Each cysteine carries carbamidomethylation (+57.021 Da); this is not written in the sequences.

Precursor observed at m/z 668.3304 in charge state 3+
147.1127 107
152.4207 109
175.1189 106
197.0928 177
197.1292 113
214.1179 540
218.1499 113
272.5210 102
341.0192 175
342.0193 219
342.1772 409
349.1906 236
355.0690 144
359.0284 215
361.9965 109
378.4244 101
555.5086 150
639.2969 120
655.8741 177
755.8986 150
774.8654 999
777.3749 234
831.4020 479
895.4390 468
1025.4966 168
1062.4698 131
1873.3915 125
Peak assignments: y1 = 147.1127 | y2 = 218.1499 | y3 = 349.1906 | y7 = 777.3749 | y9 = 1025.4966 | y14++ = 774.8654 | y15++ = 831.4020 | y16++ = 895.4390 | b2 = 214.1179 | b3 = 342.1772 | b2-NH3 = 197.0928
Sequences that fit:
  VNQIGTLTETFDAIEMAK + a sodium ion in place of a proton (+21.982 Da) (site open)	0.90
Protein match: Enolase (eno, P37869)

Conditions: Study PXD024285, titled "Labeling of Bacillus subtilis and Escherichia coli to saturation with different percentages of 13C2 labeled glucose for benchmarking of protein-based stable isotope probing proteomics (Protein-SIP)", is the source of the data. Species listed for the study: Escherichia coli and Bacillus subtilis subsp. subtilis 6051-HGW. Conditions of this sample: strain: ATCC 6051; material: cells; medium: Bacillus minimal medium with glucose; treatment: glucose-2-13C labeling; dose: 0% 13C2 glucose (natural abundance). Proteins were proteolysed with trypsin. Run on Q Exactive Plus, fragmented with HCD.